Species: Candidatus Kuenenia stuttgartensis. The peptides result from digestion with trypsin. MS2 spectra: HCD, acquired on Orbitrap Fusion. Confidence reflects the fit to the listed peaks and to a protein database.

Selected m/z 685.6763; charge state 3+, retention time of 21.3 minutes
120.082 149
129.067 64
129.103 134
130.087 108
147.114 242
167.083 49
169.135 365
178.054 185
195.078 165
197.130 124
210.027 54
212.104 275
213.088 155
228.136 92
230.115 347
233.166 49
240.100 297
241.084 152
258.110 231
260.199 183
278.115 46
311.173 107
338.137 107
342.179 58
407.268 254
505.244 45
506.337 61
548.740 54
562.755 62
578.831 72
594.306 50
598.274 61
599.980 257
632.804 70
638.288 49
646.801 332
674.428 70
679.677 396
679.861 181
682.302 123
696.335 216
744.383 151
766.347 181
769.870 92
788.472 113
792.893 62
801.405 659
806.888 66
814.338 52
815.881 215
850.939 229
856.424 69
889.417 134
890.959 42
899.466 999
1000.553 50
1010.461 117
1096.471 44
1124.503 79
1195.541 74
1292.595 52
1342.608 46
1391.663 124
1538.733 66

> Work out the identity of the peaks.
mz,ion
147.11,y1
260.20,y2
407.27,y3
506.34,y4
674.43,y6
788.47,y7
1000.55,y9
578.83,y10^2
679.86,y12^2
744.38,y13^2
801.41,y14^2
850.94,y15^2
899.47,y16^2
599.98,y16^3
258.11,b2
129.10,y1-18
130.09,y1-17
792.89,y14-17^2
890.96,y16-17^2
240.10,b2-18
241.08,b2-17
338.14,b3-17
766.35,b7-18
682.30,b12-18^2
815.88,b15-18^2
889.42,b16-18^2
230.12,a2
679.68,parent-18^3
169.14,internal PV-28
197.13,internal PV
212.10,internal NP
213.09,internal PD
311.17,internal PVN
120.08,imm. F

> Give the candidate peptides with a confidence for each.
QEPVNESDRPDNPAVFIK, probability 0.99